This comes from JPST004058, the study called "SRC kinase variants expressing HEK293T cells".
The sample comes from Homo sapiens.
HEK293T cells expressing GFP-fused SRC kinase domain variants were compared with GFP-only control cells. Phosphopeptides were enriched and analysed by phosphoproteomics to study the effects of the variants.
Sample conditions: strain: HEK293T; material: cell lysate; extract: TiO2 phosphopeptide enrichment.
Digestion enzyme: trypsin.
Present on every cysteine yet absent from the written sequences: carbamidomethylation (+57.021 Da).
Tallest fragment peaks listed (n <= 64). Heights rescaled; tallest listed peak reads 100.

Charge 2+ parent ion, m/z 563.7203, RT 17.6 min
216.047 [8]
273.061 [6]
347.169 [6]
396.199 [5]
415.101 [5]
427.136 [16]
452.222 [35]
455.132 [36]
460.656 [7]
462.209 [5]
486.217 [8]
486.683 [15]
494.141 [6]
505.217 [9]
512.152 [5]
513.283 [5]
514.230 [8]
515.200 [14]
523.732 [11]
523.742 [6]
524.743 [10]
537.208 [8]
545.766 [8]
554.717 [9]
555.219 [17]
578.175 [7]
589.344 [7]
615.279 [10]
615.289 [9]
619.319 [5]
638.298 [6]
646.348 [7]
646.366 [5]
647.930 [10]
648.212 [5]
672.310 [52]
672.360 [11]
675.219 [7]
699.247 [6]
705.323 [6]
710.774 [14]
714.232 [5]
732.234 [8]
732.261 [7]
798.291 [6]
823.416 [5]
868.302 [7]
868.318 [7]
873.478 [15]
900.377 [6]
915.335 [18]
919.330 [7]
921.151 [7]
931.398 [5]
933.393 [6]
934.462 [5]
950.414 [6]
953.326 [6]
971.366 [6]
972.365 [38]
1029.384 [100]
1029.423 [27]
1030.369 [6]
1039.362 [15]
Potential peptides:
1. PGGY[Phospho]GYGYGR, 0.99
PTMs: phosphorylation on Y4
Molecular formula: C48H64N13O17P
Calculated monoisotopic mass: 1125.4281 Da
Share of listed intensity explained: 53%
Protein's organism: Homo sapiens
Observed mass: 1125.426 Da
Assigned peaks:
216.047 [8] unassigned
273.061 [6] unassigned
347.169 [6] unassigned
396.199 [5] unassigned
415.101 [5] internal-GGY[Phospho]G
427.136 [16] a4
452.222 [35] y4
455.132 [36] b4
460.656 [7] unassigned
462.209 [5] unassigned
486.217 [8] unassigned
486.683 [15] y8++
494.141 [6] b5-H2O
505.217 [9] unassigned
512.152 [5] b5
513.283 [5] unassigned
514.230 [8] unassigned
515.200 [14] y9++
523.732 [11] unassigned
523.742 [6] unassigned
524.743 [10] unassigned
537.208 [8] unassigned
545.766 [8] unassigned
554.717 [9] parent-H2O++
555.219 [17] parent-NH3++
578.175 [7] unassigned
589.344 [7] unassigned
615.279 [10] unassigned
615.289 [9] y5
619.319 [5] unassigned
638.298 [6] unassigned
646.348 [7] unassigned
646.366 [5] unassigned
647.930 [10] unassigned
648.212 [5] unassigned
672.310 [52] y6
672.360 [11] unassigned
675.219 [7] b6
699.247 [6] unassigned
705.323 [6] unassigned
710.774 [14] unassigned
714.232 [5] b7-H2O
732.234 [8] b7
732.261 [7] unassigned
798.291 [6] unassigned
823.416 [5] unassigned
868.302 [7] unassigned
868.318 [7] unassigned
873.478 [15] unassigned
900.377 [6] unassigned
915.335 [18] y7
919.330 [7] unassigned
921.151 [7] unassigned
931.398 [5] unassigned
933.393 [6] unassigned
934.462 [5] unassigned
950.414 [6] unassigned
953.326 [6] unassigned
971.366 [6] unassigned
972.365 [38] y8
1029.384 [100] y9
1029.423 [27] unassigned
1030.369 [6] unassigned
1039.362 [15] unassigned